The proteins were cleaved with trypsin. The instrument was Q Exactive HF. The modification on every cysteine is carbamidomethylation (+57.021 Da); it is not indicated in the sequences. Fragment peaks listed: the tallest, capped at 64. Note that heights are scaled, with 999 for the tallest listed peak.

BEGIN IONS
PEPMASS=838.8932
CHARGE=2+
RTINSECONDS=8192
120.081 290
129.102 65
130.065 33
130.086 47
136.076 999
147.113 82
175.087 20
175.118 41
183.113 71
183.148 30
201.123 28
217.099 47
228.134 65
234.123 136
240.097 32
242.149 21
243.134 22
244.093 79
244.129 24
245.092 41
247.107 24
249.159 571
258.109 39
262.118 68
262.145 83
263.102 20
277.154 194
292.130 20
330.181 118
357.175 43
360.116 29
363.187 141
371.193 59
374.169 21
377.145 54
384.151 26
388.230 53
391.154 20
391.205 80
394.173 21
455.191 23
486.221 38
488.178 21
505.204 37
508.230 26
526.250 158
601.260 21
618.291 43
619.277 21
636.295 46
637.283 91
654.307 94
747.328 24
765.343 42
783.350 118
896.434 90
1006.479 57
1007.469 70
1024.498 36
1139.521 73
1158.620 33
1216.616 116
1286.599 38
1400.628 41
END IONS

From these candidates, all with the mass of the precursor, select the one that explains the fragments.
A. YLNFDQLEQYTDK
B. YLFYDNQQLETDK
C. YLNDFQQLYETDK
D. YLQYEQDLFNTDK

Option A. Matches (b and y ions) = 11 for A, 4 for B, 8 for C and 4 for D.

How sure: confident, 99%
Annotated peaks: 136.076 [imm. Y] | 249.159 [a2+] | 120.081 [imm. F] | 277.154 [b2+] | 526.250 [y4+] | 363.187 [y3+] | 234.123 [internal-NF-CO] | 783.350 [y6+] | 654.307 [y5+] | 637.283 [y5-NH3+] | 896.434 [y7+] | 147.113 [y1+] | 244.093 [internal-DQ] | 1139.521 [y9+] | 1007.469 [y8-NH3+] | 262.118 [internal-NF] | 129.102 [y1-H2O+] | 228.134 [internal-LN] | 371.193 [internal-QLE] | 1006.479 [y8-H2O+] | 377.145 [internal-NFD] | 130.086 [y1-NH3+] | 636.295 [y5-H2O+] | 357.175 [internal-DQL] | 765.343 [y6-H2O+] | 1400.628 [y11+] | 258.109 [internal-EQ] | 486.221 [internal-DQLE] | 1286.599 [y10+] | 505.204 [internal-NFDQ] | 1024.498 [y8+] | 240.097 [internal-EQ-H2O] | 244.129 [y2-H2O+] | 243.134 [internal-LE] | 374.169 [b3-NH3+] | 242.149 [internal-QL] | 263.102 [internal-FD] | 292.130 [internal-QY]